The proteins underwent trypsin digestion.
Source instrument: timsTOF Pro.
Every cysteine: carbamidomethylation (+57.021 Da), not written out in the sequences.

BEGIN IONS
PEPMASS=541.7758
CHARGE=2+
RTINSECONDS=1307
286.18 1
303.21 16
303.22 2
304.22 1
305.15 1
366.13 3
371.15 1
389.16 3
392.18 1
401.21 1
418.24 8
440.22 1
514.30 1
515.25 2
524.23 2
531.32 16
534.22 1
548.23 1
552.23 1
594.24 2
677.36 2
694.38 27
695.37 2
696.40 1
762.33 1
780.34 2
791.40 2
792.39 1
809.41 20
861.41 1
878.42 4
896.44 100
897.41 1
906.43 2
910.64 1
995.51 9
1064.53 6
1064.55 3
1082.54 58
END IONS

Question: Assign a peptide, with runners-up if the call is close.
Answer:
- SVSDYLDKR	confident, 99%

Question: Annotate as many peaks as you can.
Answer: y2-NH3 at 286.18; y2 at 303.21; internal SDY at 366.13; b4-H2O at 371.15; b4 at 389.16; internal DYL at 392.18; y3-NH3 at 401.21; y3 at 418.24; y4-NH3 at 514.30; a5 at 524.23; y4 at 531.32; b5-H2O at 534.22; b5 at 552.23; y5-NH3 at 677.36; y5 at 694.38; b7-H2O at 762.33; b7 at 780.34; y6-H2O at 791.40; y6-NH3 at 792.39; y6 at 809.41; y7 at 896.44; y8 at 995.51; precursor at 1082.54

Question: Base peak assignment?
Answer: The peak at m/z 896.44 is y7: the last 7 residues (SDYLDKR), charge 1+.

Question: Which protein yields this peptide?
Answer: Alpha/beta hydrolase family protein (CCNA_01943, A0A0H3C8L2), residues 202 to 210.

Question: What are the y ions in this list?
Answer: y2, y3, y4, y5, y6, y7 and y8.

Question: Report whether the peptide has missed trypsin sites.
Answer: The count is 1, after K8.